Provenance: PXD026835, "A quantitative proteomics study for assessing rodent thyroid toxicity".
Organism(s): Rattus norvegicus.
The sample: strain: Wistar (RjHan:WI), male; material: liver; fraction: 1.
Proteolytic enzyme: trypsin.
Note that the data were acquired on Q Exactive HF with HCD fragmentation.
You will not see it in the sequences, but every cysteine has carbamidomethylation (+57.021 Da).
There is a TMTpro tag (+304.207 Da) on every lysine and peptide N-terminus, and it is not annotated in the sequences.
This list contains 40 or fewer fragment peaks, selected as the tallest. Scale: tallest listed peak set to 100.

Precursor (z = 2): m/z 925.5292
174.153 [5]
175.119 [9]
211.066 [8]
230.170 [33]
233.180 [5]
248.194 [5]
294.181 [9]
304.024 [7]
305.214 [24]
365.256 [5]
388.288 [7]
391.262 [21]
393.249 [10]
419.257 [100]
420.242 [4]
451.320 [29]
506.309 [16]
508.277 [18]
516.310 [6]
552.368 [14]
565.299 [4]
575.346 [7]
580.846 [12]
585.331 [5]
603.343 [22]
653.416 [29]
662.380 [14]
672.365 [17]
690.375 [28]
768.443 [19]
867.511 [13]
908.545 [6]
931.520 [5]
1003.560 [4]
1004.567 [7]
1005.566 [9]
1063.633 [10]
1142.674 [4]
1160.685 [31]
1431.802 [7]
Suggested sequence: NPSSPPVVDTTK 99%
PTMs: only the fixed ones
Calculated monoisotopic mass: 1849.0442 Da
Matched intensity: 77%
Cleavages seen: 10 of 11
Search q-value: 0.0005
Source protein: Liver carboxylesterase 1F (Ces1f, Q64573)
Organism: Rattus norvegicus
Precursor neutral mass: 1849.044 Da
Cleavage: one end was not made by the enzyme
Residues whose order the peaks leave open: P6-V7
Fragment matches:
b1 419.257
y8 1160.685
y1 451.320
y3 653.416
b4 690.375
intact tag 305.214
b3 603.343
a1 391.262
y4 768.443
int(PPVVD) 508.277
b4-H2O 672.365
a4 662.380
y2 552.368
y5 867.511
y8++ 580.846
int(PPVV) 393.249
y7 1063.633
int(PPV) 294.181
y11 1431.802
a3 575.346
b2 516.310
b3-H2O 585.331
int(PSSPPV) 565.299
y8-H2O 1142.674